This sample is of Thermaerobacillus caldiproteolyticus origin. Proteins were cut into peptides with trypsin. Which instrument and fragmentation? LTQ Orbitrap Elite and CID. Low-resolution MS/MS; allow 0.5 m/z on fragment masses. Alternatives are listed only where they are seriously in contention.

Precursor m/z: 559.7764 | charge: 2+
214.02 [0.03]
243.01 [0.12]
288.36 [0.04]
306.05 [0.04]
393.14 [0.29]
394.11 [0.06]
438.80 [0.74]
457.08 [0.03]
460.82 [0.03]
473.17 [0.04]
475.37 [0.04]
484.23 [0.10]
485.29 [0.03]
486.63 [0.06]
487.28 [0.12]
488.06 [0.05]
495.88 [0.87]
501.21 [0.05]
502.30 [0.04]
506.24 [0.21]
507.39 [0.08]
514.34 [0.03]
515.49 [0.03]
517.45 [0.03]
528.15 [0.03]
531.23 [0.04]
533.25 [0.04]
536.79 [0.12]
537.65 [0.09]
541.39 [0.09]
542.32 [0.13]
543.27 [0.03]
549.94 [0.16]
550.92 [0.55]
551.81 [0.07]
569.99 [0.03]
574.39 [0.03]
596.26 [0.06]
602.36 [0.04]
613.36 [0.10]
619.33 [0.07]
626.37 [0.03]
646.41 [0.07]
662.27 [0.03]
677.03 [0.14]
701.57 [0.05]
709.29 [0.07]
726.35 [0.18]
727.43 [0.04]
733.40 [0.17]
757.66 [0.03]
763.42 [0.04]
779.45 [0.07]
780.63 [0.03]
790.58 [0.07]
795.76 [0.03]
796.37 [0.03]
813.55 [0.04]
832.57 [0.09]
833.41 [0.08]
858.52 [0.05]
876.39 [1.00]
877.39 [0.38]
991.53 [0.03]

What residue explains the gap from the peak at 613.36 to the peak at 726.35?
A gap of 112.99 fits leucine or isoleucine (L/I), residue mass 113.08.

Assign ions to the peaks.
306.05 (y2+ +MR), 393.14 (y3+ +S), 506.24 (y4+ +I), 619.33 (y5+ +I), 779.45 (y6+ +C[Carbamidomethyl]), 876.39 (y7+ +P), 438.80 (y7++), 495.88 (y8++ +N), 531.23 (y9++ +A), 243.01 (b3+ +GAN), 613.36 (b6+ +PC[Carbamidomethyl]I), 726.35 (b7+ +I), 602.36 (y5-NH3+), 596.26 (b6-NH3+), 709.29 (b7-NH3+), 796.37 (b8-NH3+), 550.92 (prec-H2O++), 394.11 (y3+ isotope), 507.39 (y4+ isotope), 727.43 (b7+ isotope), 780.63 (y6+ isotope), 877.39 (y7+ isotope)

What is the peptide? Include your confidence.
GANPC[Carbamidomethyl]IISMR
Probability correct: 99%
Runners-up: n/a

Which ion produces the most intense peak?
That peak, m/z 876.39, is y7+: the last 7 residues (PCIISMR), charge 1+.

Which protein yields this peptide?
Glutamine--fructose-6-phosphate aminotransferase [isomerizing] (glmS, A0A7W0BZ12), residues 536 to 545.

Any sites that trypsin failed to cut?
No, none.

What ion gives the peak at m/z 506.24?
The peak at m/z 506.24 is assigned to y4+, which represents the last 4 residues (ISMR), charge 1+.